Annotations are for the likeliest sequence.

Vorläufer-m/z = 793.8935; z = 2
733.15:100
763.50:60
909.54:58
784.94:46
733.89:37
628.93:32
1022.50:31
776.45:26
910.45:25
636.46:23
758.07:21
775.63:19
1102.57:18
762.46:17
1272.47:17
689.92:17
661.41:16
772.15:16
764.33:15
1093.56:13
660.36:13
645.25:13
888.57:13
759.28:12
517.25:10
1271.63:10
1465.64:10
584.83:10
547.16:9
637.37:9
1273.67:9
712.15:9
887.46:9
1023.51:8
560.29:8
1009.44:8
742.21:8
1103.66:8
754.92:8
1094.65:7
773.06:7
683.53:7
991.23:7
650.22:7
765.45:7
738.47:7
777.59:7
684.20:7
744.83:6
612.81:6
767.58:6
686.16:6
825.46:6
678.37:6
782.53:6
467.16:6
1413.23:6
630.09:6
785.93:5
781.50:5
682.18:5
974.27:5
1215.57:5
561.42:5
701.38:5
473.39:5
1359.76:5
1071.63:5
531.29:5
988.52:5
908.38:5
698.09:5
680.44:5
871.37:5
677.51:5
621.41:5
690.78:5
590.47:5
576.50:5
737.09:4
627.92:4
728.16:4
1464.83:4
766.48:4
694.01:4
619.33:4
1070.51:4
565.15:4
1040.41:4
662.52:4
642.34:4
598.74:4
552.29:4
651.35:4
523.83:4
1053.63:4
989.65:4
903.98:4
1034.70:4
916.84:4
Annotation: 473.39 is y5, 560.29 is y6 +S, 661.41 is y7 +T, 762.46 is y8 +T, 909.54 is y9 +F, 1022.50 is y10 +I, 1093.56 is y11 +A, 678.37 is b7, 825.46 is b8 +F, 547.16 is b6-H2O, 660.36 is b7-H2O, 908.38 is b9-H2O, 1009.44 is b10-H2O, 784.94 is parent-H2O++, 662.52 is y7 iso1, 910.45 is y9 iso1, 1023.51 is y10 iso1, 1094.65 is y11 iso1
Best match: YGN[+0.9840]GTAIFTTSGVAAR
ID confidence: 0.90
Mods: deamidation on N3 | Formula: C69H107N19O24 | Mass error: -0.7 ppm | Bonds covered: 7 of 15 | From protein: methylmalonate-semialdehyde dehydrogenase (CoA acylating) (KP509_19G023700, A0A8T2SKJ3) | Location: 464-479 | Organism: Ceratopteris richardii

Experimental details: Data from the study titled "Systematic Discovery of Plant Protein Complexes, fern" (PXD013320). Organism of origin: Ceratopteris richardii. Frozen fronds powdered, extracted in Tris/NaCl/NP40 buffer, fractionated by SEC (BioSep SEC-s4000), SP3 bead digestion with trypsin, C18 desalting, Orbitrap Fusion data-dependent CID, 75 min gradient. Sample conditions: run type: fraction series; material: frond extract; extract: native extract, size exclusion chromatography. The proteins were cleaved with trypsin. The experiment used Orbitrap Fusion as its mass spectrometer. Low-resolution MS/MS; allow 0.5 m/z on fragment masses.